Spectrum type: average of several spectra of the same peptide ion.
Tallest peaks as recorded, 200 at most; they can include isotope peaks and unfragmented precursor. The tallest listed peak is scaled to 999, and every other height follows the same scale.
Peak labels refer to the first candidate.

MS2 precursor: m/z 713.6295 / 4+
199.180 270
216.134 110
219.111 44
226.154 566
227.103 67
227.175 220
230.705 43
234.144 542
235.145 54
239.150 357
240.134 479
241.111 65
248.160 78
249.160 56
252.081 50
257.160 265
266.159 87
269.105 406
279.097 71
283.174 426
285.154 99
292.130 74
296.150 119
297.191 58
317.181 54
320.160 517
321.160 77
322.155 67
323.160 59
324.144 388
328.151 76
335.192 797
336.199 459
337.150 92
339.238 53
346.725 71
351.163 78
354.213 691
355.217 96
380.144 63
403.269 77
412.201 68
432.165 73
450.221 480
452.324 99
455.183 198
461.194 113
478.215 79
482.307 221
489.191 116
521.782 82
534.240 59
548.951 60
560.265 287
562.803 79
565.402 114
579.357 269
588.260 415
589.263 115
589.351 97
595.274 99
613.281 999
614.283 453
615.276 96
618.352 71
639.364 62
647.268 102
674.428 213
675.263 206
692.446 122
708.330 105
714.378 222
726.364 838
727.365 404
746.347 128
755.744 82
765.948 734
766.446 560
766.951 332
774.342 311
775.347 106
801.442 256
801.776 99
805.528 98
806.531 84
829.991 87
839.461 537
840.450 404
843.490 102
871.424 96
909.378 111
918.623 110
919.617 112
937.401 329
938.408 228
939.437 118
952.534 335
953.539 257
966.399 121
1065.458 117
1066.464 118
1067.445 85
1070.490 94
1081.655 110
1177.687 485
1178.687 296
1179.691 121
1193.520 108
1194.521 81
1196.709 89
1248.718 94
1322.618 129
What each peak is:
m/z 613.281: y5
m/z 726.364: y6
m/z 335.192: y3
m/z 765.948: y14++
m/z 354.213: internal QKP
m/z 226.154: internal KP
m/z 766.446: y14++ isotope
m/z 234.144: y2
m/z 839.461: y7
m/z 320.160: b3
m/z 1177.687: y10
m/z 450.221: y4
m/z 614.283: y5 isotope
m/z 283.174: internal KPG
m/z 588.260: b5
m/z 269.105: internal MH
m/z 727.365: y6 isotope
m/z 840.450: y7 isotope
m/z 324.144: internal HW
m/z 952.534: y8
m/z 766.951: y14++ 2nd isotope
m/z 937.401: b7
m/z 774.342: b6
m/z 1178.687: y10 isotope
m/z 560.265: a5
m/z 199.180: internal LL-CO
m/z 579.357: internal PGKAPK
m/z 257.160: internal QK
m/z 953.539: y8 isotope
m/z 801.442: b20+++
m/z 938.408: b7 isotope
m/z 227.175: internal LL
m/z 455.183: internal MHW
m/z 746.347: a6
m/z 1179.691: y10 2nd isotope
m/z 296.150: internal HW-CO
m/z 1066.464: b8 isotope
m/z 1065.458: b8
m/z 489.191: internal GYMH
m/z 589.263: b5 isotope
m/z 565.402: internal PKLLI
m/z 216.134: y2-H2O
m/z 1193.520: b9
m/z 775.347: b6 isotope
m/z 452.324: internal PKLL
m/z 595.274: y5-H2O
m/z 801.776: b20+++ isotope
m/z 589.351: y10++
m/z 615.276: internal HWYQ
m/z 355.217: internal QKP isotope
m/z 1248.718: y11
m/z 829.991: y15++
m/z 1194.521: b9 isotope
m/z 478.215: internal WYQ
m/z 321.160: b3 isotope
m/z 292.130: internal YQ
m/z 432.165: internal YMH
m/z 279.097: internal YD
m/z 241.111: internal MH-CO
m/z 380.144: internal YDT
m/z 297.191: internal KAP
m/z 317.181: y3-H2O
m/z 235.145: y2 isotope
m/z 339.238: internal PKL
Ranking:
1) VGYMHWYQQKPGKAPKLLIYDTSK (almost certain)
Calculated monoisotopic mass: 2850.4891 Da
Cleavages seen: 16 of 23
Order not fixed by the main ion series: V1-Y3, M4-H5, P11-K13, P15-K16, S23-K24

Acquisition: MS2 fragmentation method: HCD.